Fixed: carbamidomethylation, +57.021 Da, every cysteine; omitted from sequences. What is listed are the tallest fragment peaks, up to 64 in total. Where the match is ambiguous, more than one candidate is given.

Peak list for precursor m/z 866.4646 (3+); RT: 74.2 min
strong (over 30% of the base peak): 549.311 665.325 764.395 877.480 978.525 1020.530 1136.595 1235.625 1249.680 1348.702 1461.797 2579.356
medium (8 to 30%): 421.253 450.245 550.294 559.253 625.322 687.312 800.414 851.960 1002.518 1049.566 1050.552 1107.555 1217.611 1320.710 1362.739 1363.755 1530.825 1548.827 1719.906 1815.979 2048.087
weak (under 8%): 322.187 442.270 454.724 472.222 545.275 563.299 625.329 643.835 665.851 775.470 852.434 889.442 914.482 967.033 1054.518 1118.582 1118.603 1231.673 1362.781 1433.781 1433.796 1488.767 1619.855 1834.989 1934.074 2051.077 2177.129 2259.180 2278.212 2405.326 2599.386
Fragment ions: 322.187 = y2+; 421.253 = y3+; 550.294 = y4+; 665.325 = y5+; 764.395 = y6+; 877.480 = y7+; 978.525 = y8+; 1049.566 = y9+; 1136.595 = y10+; 1249.680 = y11+; 450.245 = b4+; 549.311 = b5+; 1020.530 = b9+; 1107.555 = b10+; 1235.625 = b11+; 1348.702 = b12+; 1461.797 = b13+; 1548.827 = b14+; 1619.855 = b15+; 967.033 = b18++; 2048.087 = b19+; 2177.129 = b20+; 1118.582 = y10-H2O+; 1231.673 = y11-H2O+; 889.442 = b8-H2O+; 1002.518 = b9-H2O+; 545.275 = b10-H2O++; 1217.611 = b11-H2O+; 665.851 = b12-H2O++; 1530.825 = b14-H2O+; 851.960 = b16-H2O++; 852.434 = b16-NH3++; 1815.979 = b17-H2O+; 2259.180 = b21-NH3+; 1320.710 = a12+; 1433.796 = a13+; 472.222 = internal-PCTI; 559.253 = internal-PCTIS; 687.312 = internal-PCTISQ
Best match: AQHIVPCTISQLLSATLVDEVFR - 99%
Mods: only the fixed ones
Matched intensity: 81%
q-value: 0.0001
Protein: Replication protein A 32 kDa subunit (RPA2, P15927)
Location: 43-65
Stretches of unproven order: A1-I4, P6-I9, F22-R23

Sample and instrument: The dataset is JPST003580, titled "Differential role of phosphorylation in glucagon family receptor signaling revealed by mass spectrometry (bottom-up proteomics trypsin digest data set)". The analysed material came from Homo sapiens. The sample: strain: FreeStyle 293-F; material: cells; treatment: biotinylated GCGR antagonist; dose: 1 µM; time: 10 min. The proteins had been digested by trypsin.